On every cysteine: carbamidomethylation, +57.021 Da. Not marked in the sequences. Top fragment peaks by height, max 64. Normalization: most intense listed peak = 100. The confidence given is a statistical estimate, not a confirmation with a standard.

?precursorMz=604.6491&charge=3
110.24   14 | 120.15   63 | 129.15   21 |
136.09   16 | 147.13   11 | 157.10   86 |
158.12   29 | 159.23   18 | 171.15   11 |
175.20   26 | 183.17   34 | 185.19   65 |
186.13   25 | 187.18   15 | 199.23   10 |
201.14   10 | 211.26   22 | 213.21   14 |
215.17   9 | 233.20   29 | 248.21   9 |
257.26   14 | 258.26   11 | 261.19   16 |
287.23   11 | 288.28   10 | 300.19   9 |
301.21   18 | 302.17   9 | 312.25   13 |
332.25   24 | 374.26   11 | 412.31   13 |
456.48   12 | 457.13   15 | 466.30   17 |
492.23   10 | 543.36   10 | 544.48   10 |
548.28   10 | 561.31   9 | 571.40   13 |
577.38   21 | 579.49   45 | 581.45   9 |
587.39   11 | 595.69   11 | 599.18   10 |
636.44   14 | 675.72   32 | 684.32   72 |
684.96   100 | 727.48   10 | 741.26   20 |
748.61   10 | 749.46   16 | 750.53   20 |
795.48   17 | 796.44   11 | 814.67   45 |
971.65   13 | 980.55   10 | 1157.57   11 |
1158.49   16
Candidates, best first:
- AIFIPLTQW(+31.99)EDKYR 45%
- AIFLPLTQW(+31.99)EDKYR 45%
- something unlisted 10%
Annotation (first sequence): y1 at 175.20 | y3 at 466.30 | y4 at 581.45 | y8 at 1157.57 | y8 2+ at 579.49 | y10 2+ at 684.32 | y11 2+ at 741.26 | y12 2+ at 814.67 | b2 at 185.19 | b3 at 332.25 | a2 or y1-H2O at 157.10 | Imm-F at 120.15 | Imm-Y at 136.09

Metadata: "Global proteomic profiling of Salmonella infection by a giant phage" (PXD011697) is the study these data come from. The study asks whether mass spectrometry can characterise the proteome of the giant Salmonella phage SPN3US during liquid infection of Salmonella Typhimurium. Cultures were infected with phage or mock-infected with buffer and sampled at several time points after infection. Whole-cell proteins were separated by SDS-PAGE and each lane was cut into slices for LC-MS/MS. Sample details: organism: Salmonella enterica serovar Typhimurium; material: cells; medium: M9CA medium with glucose. Protease: trypsin. Note that the instrument was Orbitrap Fusion Lumos. Fragment masses are of low resolution, good to about 0.5 m/z.